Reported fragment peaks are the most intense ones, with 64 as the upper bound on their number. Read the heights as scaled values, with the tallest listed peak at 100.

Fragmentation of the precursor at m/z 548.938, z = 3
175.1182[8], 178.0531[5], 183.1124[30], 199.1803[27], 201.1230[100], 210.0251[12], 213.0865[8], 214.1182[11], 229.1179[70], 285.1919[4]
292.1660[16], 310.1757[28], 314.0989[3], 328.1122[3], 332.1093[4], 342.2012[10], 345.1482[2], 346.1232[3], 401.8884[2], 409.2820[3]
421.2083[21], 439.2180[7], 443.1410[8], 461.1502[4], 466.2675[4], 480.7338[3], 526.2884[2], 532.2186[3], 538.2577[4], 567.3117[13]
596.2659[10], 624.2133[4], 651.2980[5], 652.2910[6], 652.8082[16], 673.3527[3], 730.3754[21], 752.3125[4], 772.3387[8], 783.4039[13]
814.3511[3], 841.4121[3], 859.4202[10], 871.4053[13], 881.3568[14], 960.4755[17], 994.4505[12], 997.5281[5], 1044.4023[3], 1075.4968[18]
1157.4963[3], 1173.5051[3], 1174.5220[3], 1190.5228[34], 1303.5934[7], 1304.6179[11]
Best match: IDLLDDTEYKEYK (99%)
PTMs: none; Monoisotopic mass: 1643.7930 Da; Share of listed intensity explained: 61%; Cleavages seen: 10 of 12; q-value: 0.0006; Precursor neutral mass: 1643.792 Da; Residues whose order the peaks leave open: I1-D2, Y12-K13
Fragment matches: 201.12 [a2], 229.12 [b2], 292.17 [y2-H2O], 310.18 [y2], 314.10 [int(DDT-H2O)], 328.11 [int(DTE-H2O)], 332.11 [int(DDT)], 342.20 [b3], 346.12 [int(DTE)], 421.21 [y3-H2O], 439.22 [y3], 461.15 [int(DDTE)], 480.73 [y7++], 538.26 [y8++], 567.31 [y4], 730.38 [y5], 841.41 [y6-H2O], 859.42 [y6], 960.48 [y7], 1075.50 [y8], 1173.51 [y9-NH3], 1190.52 [y9], 1303.59 [y10]

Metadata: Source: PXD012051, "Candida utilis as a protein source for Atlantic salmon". Material from Salmo salar was analysed. The sample: material: blood plasma. Peptides were generated by digestion with trypsin. The peptides were measured on Q Exactive.